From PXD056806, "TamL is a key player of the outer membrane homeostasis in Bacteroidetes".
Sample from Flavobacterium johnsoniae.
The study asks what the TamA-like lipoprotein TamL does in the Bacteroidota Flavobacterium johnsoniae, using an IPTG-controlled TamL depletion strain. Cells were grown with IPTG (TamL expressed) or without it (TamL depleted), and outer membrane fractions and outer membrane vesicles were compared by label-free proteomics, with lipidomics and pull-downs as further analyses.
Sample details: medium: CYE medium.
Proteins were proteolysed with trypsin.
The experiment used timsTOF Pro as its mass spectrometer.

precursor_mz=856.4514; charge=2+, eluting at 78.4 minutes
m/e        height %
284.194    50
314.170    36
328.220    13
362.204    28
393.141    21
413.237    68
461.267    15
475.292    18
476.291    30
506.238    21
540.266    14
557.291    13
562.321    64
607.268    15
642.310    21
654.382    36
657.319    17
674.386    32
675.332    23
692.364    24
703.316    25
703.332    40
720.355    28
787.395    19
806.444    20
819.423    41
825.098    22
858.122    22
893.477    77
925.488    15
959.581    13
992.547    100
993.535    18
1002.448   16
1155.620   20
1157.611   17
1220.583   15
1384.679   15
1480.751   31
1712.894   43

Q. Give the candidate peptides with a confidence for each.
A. TLIDNYVSMLSLNTK
Confidence in the match: 99%
Other possibilities: none close

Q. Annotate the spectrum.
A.
362.204	y3
475.292	y4
562.321	y5
806.444	y7
893.477	y8
992.547	y9
1155.620	y10
1384.679	y12
328.220	b3
557.291	b5
720.355	b6
819.423	b7
1480.751	y13-NH3
540.266	b5-NH3
703.332	b6-NH3
1220.583	b11-NH3
692.364	a6
393.141	int DNY